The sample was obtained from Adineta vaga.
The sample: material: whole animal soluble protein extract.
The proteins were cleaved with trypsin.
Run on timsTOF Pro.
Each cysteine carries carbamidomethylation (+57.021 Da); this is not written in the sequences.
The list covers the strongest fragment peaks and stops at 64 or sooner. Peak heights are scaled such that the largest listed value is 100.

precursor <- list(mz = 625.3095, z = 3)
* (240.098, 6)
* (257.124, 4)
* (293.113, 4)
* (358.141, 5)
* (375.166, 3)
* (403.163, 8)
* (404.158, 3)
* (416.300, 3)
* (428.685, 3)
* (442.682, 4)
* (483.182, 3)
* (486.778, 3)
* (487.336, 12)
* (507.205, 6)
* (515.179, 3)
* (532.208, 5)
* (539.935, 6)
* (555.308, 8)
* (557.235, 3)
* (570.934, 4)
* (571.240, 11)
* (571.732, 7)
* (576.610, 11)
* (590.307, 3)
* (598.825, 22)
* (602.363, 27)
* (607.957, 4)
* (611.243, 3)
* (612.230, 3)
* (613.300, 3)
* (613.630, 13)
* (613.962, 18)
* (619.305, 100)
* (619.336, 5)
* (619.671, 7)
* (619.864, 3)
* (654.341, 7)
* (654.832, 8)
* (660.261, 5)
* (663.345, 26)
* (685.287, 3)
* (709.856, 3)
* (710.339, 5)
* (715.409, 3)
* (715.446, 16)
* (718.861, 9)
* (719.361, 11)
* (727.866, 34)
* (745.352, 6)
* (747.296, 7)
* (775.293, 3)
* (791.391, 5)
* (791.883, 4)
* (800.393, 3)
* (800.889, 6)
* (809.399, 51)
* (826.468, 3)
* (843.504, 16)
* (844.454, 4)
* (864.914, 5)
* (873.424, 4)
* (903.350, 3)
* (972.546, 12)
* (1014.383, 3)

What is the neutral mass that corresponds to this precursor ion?
1872.907 Da, where the mass equals 3 times (m/z − 1.00728).

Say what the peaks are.
416.30: y3
487.34: y4
602.36: y5
715.45: y6
843.50: y7
972.55: y8
486.78: y8^2+
555.31: y9^2+
598.83: y10^2+
663.35: y11^2+
727.87: y12^2+
809.40: y13^2+
539.94: y13^3+
873.42: y14^2+
257.12: b2
590.31: y10-17^2+
654.34: y11-18^2+
654.83: y11-17^2+
718.86: y12-18^2+
800.39: y13-18^2+
800.89: y13-17^2+
864.91: y14-17^2+
240.10: b2-17
403.16: b3-17
532.21: b4-17
660.26: b5-18
747.30: b6-18
442.68: b7-18^2+
1014.38: b8-17
507.21: b8-18^2+
685.29: b11-18^2+
619.31: precursor-18^3+
293.11: YE internal
483.18: EESH internal
719.36: y12-18^2+ M+1

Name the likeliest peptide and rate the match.
QQYEESHEQIDALRK, probability 0.99